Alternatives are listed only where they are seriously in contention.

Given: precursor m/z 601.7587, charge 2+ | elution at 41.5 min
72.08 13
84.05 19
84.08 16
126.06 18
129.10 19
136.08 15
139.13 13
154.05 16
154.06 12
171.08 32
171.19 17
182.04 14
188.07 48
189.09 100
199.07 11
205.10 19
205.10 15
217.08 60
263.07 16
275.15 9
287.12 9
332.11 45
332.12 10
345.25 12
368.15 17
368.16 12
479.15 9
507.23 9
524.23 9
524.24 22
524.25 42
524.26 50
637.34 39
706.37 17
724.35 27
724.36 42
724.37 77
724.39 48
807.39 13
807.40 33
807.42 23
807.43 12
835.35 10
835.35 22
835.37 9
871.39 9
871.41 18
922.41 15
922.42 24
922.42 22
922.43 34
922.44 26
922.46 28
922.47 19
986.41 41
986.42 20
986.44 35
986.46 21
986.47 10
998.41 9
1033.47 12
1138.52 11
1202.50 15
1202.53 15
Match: SEDM[Oxidation]SIRYW
P(correct): 0.99
Alternatives: none in contention
Modifications: oxidation on M4
Molecular formula: C52H75N13O18S
Calculated mass: 1201.5074 Da
Explained intensity: 40%
Protein match: TAF5-like RNA polymerase II p300/CBP-associated factor-associated factor 65 kDa subunit 5L (TAF5L, O75529)
Residues: 361-369
Order not shown by the fragments: S1-E2
Fragment ions:
205.10 → y(1)+
368.16 → y(2)+
524.26 → y(3)+
637.34 → y(4)+
724.37 → y(5)+
871.41 → y(6)+
986.44 → y(7)+
217.08 → b(2)+
332.11 → b(3)+
479.15 → b(4)+
835.35 → b(7)+
998.41 → b(8)+
507.23 → y(3)-NH3+
706.37 → y(5)-H2O+
922.43 → y(7)-CH4SO+
199.07 → b(2)-H2O+
189.09 → a(2)+
1202.50 → prec+
136.08 → Y immonium

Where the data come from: Origin (species): Homo sapiens. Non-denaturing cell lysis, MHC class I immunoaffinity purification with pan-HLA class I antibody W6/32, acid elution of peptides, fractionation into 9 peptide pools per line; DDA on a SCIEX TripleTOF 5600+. The sample: strain: LCL 721.220; material: B-lymphoblast cell line; genotype: HLA-B*44:02 with tapasin; extract: MHC class I immunoaffinity purified peptides, acid eluted; fraction: 2. Digestion: none; peptides measured without protease treatment. Acquired on TripleTOF 5600.